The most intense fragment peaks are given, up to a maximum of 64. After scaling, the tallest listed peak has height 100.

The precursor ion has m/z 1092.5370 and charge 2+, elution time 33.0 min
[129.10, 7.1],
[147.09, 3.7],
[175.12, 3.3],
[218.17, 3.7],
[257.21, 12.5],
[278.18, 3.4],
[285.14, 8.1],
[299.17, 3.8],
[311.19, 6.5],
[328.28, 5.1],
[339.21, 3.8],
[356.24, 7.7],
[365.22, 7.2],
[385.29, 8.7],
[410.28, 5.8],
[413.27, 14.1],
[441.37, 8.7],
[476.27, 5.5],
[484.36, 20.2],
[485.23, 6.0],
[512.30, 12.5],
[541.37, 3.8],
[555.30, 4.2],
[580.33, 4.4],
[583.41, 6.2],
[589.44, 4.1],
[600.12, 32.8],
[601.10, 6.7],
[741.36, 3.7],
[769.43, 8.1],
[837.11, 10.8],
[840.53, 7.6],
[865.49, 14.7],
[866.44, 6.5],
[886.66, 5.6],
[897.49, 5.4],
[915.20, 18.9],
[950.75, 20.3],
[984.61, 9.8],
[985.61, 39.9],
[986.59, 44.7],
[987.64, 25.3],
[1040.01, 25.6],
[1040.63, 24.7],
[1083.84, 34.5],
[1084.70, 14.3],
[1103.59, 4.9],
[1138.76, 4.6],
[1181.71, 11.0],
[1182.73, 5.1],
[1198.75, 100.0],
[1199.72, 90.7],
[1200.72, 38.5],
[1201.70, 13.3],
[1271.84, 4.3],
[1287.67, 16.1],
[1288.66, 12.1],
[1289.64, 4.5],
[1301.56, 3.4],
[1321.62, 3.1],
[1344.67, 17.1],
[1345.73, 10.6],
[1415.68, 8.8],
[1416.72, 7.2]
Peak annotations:
y1: 147.09
y2: 278.18
y3: 365.22
y6: 580.33
y8: 865.49
y12: 1287.67
y13: 1344.67
y14: 1415.68
y17++: 837.11
y18++: 886.66
y19++: 915.20
y20++: 950.75
b4: 285.14
b5: 356.24
b6: 413.27
b7: 512.30
b8: 583.41
b10: 769.43
b11: 840.53
b12: 897.49
b5-NH3: 339.21
b16-H2O: 1301.56
a4: 257.21
a5: 328.28
a6: 385.29
a7: 484.36
a8: 555.30
a10: 741.36
precursor-H2O++: 1083.84
y8 M+1: 866.44
y12 M+1: 1288.66
y13 M+1: 1345.73
y14 M+1: 1416.72
Peptide: AGGVAGVAGEAGPPLDREGSASMK [very strong]
Mods: none; Molecular formula: C90H150N28O33S; Share of listed intensity explained: 37%; Cleavages seen: 13 of 23; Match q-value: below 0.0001

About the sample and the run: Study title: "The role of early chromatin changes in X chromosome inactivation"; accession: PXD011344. Species of origin: Mus musculus. Sample conditions: strain: TX1072 female embryonic stem cell line or derived clone; material: embryonic stem cell nuclear extract; extract: anti-FLAG immunoprecipitation, on-bead digest. Cleavage enzyme: trypsin. These are HCD spectra acquired on Orbitrap Fusion. Fragment tolerance: 0.5 m/z.